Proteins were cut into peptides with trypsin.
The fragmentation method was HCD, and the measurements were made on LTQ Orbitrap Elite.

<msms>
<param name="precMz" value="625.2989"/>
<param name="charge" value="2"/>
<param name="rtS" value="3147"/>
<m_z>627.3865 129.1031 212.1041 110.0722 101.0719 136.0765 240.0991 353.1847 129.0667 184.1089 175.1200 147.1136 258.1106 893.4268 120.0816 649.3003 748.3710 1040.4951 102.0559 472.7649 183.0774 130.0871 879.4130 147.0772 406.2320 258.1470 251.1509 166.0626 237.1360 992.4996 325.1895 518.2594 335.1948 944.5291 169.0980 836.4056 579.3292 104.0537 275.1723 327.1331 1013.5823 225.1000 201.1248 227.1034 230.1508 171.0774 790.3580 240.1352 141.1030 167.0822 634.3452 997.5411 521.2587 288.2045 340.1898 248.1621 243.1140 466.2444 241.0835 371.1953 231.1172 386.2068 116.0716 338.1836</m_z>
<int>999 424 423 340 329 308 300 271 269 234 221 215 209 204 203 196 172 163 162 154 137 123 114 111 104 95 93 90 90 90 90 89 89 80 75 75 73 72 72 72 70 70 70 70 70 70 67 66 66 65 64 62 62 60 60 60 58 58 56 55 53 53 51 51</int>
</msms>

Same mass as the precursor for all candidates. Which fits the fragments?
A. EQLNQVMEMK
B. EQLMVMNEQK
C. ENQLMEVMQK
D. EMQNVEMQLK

Option B. Matches among the b and y ions: 5 for A, 9 for B, 2 for C and 1 for D.

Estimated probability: 90%
Fragment assignments:
* 129.1031 = y1-18
* 101.0719 = imm Q
* 240.0991 = b2-18
* 353.1847 = b3-18
* 147.1136 = y1
* 258.1106 = b2
* 649.3003 = y5
* 748.3710 = y6
* 102.0559 = a1
* 130.0871 = y1-17
* 879.4130 = y7
* 258.1470 = y2-17
* 992.4996 = y8
* 518.2594 = y4
* 104.0537 = imm M
* 275.1723 = y2
* 241.0835 = b2-17
* 371.1953 = b3
* 386.2068 = y3-18